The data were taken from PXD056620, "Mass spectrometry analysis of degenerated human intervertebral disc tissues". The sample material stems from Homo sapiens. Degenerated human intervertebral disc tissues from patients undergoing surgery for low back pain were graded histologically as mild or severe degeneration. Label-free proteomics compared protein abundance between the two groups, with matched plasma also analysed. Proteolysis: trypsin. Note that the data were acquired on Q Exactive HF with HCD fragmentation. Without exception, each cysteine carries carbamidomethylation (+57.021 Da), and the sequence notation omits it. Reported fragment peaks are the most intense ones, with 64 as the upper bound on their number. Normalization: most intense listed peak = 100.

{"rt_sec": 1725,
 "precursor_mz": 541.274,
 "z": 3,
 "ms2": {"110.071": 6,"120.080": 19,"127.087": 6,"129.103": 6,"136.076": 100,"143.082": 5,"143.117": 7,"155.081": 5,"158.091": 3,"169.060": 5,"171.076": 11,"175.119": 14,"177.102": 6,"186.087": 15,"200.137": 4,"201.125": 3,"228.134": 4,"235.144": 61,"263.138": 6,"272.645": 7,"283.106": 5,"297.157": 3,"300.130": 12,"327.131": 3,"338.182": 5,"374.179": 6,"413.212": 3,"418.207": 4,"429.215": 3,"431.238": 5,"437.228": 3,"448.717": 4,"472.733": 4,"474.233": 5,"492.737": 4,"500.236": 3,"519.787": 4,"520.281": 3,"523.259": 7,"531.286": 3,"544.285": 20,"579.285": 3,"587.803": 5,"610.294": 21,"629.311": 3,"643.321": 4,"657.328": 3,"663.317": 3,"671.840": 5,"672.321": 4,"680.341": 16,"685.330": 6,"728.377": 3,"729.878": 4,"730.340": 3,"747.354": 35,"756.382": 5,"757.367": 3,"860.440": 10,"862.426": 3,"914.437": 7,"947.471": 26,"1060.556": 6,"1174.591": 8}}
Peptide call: YVGQNLSIHSGQYR (high)
Elemental formula: C71H108N22O22
Calculated monoisotopic mass: 1620.8009 Da
Backbone bonds with an ion: 11 of 13
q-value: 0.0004
Organism: Homo sapiens
Identified fragments: immonium H = 110.071, immonium Y = 136.076, y1-NH3 = 158.091, y1 = 175.119, GQ internal = 186.087, NL-CO internal = 200.137, LS internal = 201.125, NL internal = 228.134, a2 = 235.144, b2 = 263.138, GQN internal = 300.130, y2 = 338.182, y6++ = 374.179, GQNL internal = 413.212, y8++ = 474.233, y4 = 523.259, y10-NH3++ = 579.285, y10++ = 587.803, y5 = 610.294, y11-NH3++ = 643.321, b6-H2O = 657.328, y12-NH3++ = 671.840, y12++ = 680.341, y13++ = 729.878, y6 = 747.354, y7 = 860.440, y8 = 947.471, y9 = 1060.556, y10 = 1174.591